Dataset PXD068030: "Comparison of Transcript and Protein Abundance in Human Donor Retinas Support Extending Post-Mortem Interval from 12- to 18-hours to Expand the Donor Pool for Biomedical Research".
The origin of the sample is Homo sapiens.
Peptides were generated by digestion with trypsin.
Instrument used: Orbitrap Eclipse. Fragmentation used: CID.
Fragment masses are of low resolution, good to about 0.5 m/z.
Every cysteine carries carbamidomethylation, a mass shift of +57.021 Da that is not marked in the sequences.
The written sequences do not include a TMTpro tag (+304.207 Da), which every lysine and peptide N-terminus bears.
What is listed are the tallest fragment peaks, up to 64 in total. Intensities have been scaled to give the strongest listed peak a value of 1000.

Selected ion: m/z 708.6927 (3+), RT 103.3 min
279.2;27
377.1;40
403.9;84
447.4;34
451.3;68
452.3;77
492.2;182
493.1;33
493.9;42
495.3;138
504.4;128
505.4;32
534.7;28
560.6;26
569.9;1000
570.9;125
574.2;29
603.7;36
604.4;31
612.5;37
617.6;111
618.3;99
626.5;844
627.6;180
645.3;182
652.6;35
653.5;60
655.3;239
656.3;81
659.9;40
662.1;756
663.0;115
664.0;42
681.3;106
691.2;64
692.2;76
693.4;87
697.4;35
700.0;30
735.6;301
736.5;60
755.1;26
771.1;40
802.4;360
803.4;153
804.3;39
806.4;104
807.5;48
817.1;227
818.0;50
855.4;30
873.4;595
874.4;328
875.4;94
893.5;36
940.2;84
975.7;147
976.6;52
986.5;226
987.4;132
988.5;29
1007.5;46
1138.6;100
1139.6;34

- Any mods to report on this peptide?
  No, nothing to report.

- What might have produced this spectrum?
  1. TVGMLSNMIAFYDMAR (0.99)

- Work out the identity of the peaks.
  377.1 [y3], 492.2 [y4], 655.3 [y5], 802.4 [y6], 873.4 [y7], 986.5 [y8], 493.9 [y8^2], 659.9 [y11^2], 693.4 [b4], 806.4 [b5], 403.9 [b5^2], 893.5 [b6], 1007.5 [b7], 504.4 [b7^2], 1138.6 [b8], 569.9 [b8^2], 626.5 [b9^2], 662.1 [b10^2], 735.6 [b11^2], 817.1 [b12^2], 940.2 [b14^2], 975.7 [b15^2], 855.4 [y7-H2O], 617.6 [b9-H2O^2], 493.1 [y4 13C], 656.3 [y5 13C], 803.4 [y6 13C], 807.5 [b5 13C], 987.4 [y8 13C], 1139.6 [b8 13C]